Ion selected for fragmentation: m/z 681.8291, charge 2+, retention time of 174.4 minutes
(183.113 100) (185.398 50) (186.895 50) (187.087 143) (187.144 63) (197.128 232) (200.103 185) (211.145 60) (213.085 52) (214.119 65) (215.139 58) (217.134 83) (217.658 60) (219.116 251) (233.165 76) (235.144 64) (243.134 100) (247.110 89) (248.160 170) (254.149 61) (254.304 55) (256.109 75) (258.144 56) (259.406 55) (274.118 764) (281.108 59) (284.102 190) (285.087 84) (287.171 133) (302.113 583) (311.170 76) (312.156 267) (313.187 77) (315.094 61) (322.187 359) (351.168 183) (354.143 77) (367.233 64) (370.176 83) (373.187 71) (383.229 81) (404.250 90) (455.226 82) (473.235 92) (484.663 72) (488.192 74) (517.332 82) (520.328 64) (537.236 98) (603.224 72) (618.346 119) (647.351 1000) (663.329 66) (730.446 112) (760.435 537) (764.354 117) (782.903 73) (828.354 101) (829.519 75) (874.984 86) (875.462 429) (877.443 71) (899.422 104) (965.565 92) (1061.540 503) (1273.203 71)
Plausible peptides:
#1 DWWDLPVEFR (firm, 99%)
Molecular formula: C66H87N15O17 | Precursor error: +2.4 ppm | Bond coverage: 5 of 9 | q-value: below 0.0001 | Neutral mass: 1361.644 Da | Order not fixed by the main ion series: D1-W2, P6-E8, F9-R10
Explained peaks:
197.128  int. PV
211.145  int. LP
274.118  a2
284.102  b2-H2O
302.113  b2
322.187  y2
488.192  b3
603.224  b4
647.351  y5
760.435  y6
875.462  y7
1061.540  y8

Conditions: Sample origin: Chlorobaculum tepidum TLS. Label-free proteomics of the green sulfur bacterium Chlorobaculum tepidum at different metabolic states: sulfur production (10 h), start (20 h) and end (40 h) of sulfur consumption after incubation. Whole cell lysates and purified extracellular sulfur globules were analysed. Digest: trypsin. Fragmented by HCD.